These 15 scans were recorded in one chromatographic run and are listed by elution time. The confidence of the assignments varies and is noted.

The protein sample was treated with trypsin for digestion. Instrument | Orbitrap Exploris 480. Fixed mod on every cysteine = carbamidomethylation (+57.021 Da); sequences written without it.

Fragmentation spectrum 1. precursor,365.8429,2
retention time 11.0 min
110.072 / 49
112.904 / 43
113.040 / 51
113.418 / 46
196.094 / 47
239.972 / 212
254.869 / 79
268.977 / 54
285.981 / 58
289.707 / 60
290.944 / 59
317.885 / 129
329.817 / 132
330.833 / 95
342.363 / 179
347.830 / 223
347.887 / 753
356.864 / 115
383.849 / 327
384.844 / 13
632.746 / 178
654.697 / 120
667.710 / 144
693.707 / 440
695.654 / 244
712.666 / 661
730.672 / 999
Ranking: unassigned

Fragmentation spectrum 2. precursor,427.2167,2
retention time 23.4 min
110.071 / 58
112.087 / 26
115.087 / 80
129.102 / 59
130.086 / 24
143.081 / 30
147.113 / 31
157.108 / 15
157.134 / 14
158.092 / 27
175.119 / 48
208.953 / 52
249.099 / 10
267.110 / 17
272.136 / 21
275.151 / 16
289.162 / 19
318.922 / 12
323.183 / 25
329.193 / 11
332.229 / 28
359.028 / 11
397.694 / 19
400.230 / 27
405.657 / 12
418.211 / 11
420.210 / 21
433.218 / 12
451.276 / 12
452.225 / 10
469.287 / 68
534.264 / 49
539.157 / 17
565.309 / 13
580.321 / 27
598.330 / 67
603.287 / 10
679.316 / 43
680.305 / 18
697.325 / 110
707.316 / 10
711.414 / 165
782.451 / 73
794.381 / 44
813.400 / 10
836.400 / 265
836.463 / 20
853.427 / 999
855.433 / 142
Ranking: {"RYSQSGR": 0.70, "something unlisted": 0.30}
Matched peaks: 853.427 -> parent, 697.325 -> y(6), 534.264 -> y(5), 175.119 -> y(1), 679.316 -> b(6), 158.092 -> y(1)-NH3, 112.087 -> R-NH3 immonium, 680.305 -> y(6)-NH3, 157.108 -> y(1)-H2O, 418.211 -> parent-H2O^2

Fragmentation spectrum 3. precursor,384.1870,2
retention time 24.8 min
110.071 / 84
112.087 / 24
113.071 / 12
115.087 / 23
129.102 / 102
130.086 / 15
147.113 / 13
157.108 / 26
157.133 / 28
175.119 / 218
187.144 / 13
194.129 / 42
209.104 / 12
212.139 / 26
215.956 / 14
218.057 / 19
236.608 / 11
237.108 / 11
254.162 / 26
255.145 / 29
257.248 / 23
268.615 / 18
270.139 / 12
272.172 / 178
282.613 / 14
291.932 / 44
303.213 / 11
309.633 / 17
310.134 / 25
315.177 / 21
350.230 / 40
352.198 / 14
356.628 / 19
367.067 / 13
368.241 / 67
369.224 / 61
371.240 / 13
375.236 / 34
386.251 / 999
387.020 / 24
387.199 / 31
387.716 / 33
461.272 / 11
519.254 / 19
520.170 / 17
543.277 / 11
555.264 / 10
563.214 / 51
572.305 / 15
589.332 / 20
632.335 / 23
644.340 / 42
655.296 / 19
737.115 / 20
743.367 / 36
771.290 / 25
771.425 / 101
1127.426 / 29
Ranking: no peptide assigned

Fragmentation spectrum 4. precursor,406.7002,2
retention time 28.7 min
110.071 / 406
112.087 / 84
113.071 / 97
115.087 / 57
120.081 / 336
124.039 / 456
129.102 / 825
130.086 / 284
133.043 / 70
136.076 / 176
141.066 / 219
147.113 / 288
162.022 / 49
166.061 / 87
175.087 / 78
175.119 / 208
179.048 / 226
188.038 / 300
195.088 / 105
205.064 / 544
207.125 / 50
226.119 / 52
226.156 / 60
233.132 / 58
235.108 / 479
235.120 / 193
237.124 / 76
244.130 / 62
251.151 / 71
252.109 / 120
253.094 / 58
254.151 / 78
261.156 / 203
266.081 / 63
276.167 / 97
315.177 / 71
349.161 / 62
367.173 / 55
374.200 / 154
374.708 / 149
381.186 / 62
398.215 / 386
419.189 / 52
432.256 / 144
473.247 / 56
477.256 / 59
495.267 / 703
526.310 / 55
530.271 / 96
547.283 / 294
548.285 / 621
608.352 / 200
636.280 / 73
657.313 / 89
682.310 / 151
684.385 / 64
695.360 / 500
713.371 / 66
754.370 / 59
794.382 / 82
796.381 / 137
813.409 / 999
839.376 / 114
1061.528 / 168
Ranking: no peptide assigned

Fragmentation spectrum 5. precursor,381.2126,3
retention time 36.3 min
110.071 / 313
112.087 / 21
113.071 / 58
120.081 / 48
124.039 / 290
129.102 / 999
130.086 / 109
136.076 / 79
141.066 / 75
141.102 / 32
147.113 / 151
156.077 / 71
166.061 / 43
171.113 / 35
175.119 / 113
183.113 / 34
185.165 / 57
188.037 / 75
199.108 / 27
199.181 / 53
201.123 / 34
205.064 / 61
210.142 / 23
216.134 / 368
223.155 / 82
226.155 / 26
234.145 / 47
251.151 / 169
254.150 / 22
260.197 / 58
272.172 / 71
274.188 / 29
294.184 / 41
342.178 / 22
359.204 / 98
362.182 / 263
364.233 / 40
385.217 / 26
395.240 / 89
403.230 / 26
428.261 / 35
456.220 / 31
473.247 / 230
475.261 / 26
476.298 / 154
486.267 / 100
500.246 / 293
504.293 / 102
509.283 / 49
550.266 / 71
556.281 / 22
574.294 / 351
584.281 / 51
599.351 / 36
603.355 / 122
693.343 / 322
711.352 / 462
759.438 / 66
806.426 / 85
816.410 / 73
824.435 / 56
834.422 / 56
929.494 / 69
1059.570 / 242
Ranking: unknown

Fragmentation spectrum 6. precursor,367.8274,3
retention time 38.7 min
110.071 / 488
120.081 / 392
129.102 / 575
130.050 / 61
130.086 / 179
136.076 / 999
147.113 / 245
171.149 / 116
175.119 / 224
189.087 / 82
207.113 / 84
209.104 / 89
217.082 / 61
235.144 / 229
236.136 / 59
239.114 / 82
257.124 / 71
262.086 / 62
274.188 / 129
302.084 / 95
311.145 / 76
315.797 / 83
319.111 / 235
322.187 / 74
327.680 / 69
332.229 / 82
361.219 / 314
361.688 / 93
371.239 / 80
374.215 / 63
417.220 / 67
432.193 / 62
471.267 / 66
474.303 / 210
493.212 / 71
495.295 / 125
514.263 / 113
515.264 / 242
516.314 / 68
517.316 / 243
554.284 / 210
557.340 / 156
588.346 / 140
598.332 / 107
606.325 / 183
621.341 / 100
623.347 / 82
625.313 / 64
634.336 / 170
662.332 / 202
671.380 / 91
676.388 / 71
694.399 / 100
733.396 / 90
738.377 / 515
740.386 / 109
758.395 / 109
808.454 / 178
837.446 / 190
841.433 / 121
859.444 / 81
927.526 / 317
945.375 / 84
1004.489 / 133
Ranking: not identified

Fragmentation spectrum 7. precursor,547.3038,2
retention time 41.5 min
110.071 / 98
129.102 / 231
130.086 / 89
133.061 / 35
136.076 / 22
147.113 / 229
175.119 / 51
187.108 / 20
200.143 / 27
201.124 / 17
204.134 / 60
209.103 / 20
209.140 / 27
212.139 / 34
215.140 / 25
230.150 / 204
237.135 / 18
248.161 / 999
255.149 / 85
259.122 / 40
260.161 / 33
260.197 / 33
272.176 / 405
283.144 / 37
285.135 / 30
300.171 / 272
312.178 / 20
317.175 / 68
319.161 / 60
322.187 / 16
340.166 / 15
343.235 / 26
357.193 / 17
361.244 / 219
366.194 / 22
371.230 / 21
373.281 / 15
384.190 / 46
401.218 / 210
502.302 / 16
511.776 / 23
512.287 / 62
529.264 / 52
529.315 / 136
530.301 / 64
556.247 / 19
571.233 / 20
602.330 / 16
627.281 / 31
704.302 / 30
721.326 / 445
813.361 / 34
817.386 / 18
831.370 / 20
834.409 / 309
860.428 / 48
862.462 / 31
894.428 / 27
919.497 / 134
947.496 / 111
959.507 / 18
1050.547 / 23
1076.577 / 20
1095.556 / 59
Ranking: {"RYTQGDLIK": 0.40, "something unlisted": 0.60}
Matched peaks: 721.326 -> b(6), 834.409 -> b(7), 129.102 -> y(1)-H2O, 147.113 -> y(1), 919.497 -> a(8), 947.496 -> b(8), 130.086 -> y(1)-NH3, 260.197 -> y(2), 704.302 -> b(6)-NH3, 136.076 -> Y immonium, 817.386 -> b(7)-NH3, 373.281 -> y(3)

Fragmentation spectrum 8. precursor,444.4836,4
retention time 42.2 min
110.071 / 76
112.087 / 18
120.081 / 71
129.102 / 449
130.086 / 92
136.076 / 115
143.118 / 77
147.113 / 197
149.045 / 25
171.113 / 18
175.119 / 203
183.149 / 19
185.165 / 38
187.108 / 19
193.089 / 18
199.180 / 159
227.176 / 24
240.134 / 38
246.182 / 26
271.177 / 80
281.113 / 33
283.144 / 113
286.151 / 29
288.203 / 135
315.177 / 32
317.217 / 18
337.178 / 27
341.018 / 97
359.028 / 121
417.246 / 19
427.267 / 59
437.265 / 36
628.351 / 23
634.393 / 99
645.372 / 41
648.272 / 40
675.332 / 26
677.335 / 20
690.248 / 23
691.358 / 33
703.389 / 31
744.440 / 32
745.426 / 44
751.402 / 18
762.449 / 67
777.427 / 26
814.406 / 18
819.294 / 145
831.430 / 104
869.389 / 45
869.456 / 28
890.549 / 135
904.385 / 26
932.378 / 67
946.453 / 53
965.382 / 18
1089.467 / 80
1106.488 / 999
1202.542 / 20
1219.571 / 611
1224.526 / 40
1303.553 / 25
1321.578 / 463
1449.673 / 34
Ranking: {"IVLKPSSSEMDRQER": 0.75, "something unlisted": 0.25}
Matched peaks: 1321.578 -> y(11), 175.119 -> y(1), 1224.526 -> y(10), 185.165 -> a(2), 1449.673 -> y(12), 286.151 -> y(2)-H2O, 112.087 -> R-NH3 immonium
Probable co-eluting peptide: LICDREEEIR (3+), giving 227.176 -> b(2), 288.203 -> y(2), 417.246 -> y(3), 675.332 -> y(5), 831.430 -> y(6), 946.453 -> y(7), 1106.488 -> y(8), 1219.571 -> y(9)

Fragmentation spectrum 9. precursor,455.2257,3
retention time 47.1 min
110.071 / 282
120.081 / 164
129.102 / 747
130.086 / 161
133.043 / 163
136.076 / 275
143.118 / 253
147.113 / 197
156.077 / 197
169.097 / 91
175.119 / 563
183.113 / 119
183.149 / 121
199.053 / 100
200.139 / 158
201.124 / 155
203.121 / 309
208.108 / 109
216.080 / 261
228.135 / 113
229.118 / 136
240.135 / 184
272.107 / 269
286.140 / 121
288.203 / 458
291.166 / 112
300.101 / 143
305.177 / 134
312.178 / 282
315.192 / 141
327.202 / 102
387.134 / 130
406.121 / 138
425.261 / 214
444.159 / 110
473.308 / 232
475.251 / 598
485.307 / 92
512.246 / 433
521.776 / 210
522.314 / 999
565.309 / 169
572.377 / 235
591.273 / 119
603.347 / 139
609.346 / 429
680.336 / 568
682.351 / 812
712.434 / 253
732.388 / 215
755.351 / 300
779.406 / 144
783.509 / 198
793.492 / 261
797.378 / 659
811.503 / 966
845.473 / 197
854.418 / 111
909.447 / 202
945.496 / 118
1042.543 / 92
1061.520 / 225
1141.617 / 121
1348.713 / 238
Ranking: {"CMNLLEKPSSGK": 0.90}
Chemical formula: C56H98N16O19S2
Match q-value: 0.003
Matched peaks: 129.102 -> y(1)-H2O, 475.251 -> y(5), 732.388 -> y(7), 845.473 -> y(8), 147.113 -> y(1), 133.043 -> a(1), 130.086 -> y(1)-NH3, 603.347 -> y(6), 406.121 -> b(3), 291.166 -> y(3)

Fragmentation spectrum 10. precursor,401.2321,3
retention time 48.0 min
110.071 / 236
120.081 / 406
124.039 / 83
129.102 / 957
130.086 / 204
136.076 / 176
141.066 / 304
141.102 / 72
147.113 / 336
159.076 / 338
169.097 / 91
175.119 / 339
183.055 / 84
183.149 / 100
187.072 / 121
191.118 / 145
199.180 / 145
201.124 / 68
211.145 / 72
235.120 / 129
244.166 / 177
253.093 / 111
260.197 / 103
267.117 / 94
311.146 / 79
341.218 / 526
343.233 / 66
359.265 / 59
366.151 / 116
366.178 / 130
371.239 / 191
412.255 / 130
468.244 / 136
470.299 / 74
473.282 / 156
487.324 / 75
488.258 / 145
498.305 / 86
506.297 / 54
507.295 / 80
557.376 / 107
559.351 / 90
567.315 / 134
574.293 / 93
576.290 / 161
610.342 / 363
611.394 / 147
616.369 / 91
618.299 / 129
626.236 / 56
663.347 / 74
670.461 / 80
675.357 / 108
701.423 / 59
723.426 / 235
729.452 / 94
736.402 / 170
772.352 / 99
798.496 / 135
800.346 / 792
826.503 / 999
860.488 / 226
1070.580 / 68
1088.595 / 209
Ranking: {"LLDHLHNLAR": 0.98}
Chemical formula: C53H88N18O14
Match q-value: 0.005
Matched peaks: 610.342 -> y(5), 175.119 -> y(1), 110.071 -> H immonium, 723.426 -> y(6), 860.488 -> y(7), 1088.595 -> y(9), 473.282 -> y(4), 199.180 -> a(2), 488.258 -> y(8)^2, 1070.580 -> y(9)-H2O

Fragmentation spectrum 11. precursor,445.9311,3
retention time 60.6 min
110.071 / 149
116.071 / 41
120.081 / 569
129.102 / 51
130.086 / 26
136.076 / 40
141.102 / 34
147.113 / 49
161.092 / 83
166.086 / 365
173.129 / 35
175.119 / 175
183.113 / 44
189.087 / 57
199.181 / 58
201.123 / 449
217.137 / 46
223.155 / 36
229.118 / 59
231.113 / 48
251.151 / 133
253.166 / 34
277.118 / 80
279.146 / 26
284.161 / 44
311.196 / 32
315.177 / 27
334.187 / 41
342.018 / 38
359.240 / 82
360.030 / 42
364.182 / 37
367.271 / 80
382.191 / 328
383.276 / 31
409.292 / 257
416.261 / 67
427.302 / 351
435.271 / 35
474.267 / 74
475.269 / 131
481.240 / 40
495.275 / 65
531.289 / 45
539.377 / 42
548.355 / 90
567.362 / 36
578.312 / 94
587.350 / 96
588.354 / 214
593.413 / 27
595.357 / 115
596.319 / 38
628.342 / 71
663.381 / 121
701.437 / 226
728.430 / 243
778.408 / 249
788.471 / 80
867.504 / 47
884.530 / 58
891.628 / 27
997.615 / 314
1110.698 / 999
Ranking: {"RIPVELPDLAGR": 0.65, "something unlisted": 0.35}
Matched peaks: 175.119 -> y(1), 595.357 -> b(5), 788.471 -> b(7)-NH3, 628.342 -> y(6), 416.261 -> y(4), 531.289 -> y(5), 567.362 -> a(5), 253.166 -> b(2)-NH3
Probable co-eluting peptide: IDDLIFR (2+), giving 229.118 -> b(2), 435.271 -> y(3), 548.355 -> y(4), 663.381 -> y(5), 778.408 -> y(6)

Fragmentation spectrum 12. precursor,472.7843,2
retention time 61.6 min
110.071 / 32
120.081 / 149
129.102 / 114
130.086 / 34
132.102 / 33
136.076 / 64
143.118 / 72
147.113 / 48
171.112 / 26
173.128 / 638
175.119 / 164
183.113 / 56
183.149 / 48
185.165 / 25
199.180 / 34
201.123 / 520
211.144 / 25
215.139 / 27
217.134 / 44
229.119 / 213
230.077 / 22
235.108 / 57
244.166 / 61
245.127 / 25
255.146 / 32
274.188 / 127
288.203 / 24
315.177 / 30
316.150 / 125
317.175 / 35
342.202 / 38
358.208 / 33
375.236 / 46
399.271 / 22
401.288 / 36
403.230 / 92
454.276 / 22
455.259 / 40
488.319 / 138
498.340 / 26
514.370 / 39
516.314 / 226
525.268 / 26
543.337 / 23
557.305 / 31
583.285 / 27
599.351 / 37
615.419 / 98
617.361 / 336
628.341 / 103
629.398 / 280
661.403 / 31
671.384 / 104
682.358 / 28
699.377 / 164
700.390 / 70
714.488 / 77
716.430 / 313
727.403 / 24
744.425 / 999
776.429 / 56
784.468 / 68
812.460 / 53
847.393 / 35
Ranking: unassigned

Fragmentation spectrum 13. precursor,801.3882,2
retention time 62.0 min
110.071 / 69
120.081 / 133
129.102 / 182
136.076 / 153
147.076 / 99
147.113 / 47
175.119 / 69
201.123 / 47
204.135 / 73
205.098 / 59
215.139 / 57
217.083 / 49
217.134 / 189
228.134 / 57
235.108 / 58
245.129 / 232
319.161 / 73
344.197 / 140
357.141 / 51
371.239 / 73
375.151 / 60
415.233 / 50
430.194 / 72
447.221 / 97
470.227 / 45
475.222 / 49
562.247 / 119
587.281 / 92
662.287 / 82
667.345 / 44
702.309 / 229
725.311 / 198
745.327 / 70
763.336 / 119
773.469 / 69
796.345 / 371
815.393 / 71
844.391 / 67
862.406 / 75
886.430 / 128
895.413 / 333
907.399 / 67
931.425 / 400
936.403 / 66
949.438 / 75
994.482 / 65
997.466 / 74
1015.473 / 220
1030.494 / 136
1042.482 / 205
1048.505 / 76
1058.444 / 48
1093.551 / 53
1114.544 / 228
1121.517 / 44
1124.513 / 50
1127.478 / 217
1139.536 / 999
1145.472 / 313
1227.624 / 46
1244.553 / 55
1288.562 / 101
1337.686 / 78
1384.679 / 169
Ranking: unassigned

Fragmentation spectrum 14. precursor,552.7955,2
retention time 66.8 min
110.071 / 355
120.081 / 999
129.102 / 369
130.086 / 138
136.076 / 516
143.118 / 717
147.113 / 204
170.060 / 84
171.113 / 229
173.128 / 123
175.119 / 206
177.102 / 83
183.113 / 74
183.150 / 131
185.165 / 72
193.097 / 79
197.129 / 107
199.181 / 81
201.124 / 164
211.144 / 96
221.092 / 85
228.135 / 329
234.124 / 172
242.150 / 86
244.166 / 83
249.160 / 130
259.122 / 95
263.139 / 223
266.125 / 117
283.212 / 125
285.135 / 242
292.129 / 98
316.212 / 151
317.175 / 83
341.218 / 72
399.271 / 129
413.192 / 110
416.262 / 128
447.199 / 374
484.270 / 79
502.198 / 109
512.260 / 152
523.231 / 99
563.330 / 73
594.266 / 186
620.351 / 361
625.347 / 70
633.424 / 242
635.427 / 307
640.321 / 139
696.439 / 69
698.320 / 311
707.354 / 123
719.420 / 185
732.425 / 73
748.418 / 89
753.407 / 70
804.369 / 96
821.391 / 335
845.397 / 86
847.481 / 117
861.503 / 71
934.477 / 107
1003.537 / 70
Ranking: no peptide assigned

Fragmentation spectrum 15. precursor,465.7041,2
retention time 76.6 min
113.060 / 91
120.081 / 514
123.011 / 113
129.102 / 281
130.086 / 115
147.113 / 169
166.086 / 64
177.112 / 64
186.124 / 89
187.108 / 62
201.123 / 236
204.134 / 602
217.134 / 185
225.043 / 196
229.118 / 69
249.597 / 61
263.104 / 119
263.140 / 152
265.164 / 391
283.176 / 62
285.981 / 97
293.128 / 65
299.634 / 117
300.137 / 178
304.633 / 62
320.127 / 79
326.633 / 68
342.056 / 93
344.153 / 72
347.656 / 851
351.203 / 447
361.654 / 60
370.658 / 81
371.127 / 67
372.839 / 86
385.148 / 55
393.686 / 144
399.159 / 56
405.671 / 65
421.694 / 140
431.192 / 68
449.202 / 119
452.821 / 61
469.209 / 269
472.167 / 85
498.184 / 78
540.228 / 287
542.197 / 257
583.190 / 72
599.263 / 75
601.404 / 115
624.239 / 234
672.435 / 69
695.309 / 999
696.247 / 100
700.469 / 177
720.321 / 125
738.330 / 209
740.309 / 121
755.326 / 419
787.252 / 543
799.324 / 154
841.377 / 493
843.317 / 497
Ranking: no confident match